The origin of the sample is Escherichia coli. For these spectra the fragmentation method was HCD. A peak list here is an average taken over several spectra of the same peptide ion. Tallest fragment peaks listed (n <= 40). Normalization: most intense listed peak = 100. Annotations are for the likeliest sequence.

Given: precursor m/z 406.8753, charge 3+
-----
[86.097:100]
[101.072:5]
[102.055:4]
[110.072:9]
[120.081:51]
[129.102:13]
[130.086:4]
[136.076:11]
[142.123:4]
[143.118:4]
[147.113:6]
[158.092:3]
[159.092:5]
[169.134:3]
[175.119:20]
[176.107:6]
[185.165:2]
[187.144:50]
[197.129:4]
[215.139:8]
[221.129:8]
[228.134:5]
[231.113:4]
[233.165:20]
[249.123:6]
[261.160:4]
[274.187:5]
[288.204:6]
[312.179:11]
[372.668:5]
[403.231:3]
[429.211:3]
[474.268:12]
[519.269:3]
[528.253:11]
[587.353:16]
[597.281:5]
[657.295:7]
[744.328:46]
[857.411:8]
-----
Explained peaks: y_1 +R at 175.119; y_2 +H at 312.179; y_4 +SE at 528.253; y_5 +E at 657.295; y_6 +S at 744.328; y_6^2+ at 372.668; y_7 +I at 857.411; y_7^2+ at 429.211; b_2 +IF at 261.160; y_1-NH3 at 158.092; a_2 at 233.165; internal TI-CO at 187.144; internal TI-H2O at 197.129; internal TI at 215.139; internal FT-CO at 221.129; internal FT-H2O at 231.113; internal FT at 249.123; imm(L/I) at 86.097; imm(E) at 102.055; imm(H) at 110.072; imm(F) at 120.081
Best match: IFTISESEHR
Estimated probability: 99%
PTMs: none; From protein: Uncharacterized protein YjhP (yjhP, P39367); Species: Escherichia coli; Stretches of unproven order: I1-F2, S7-E8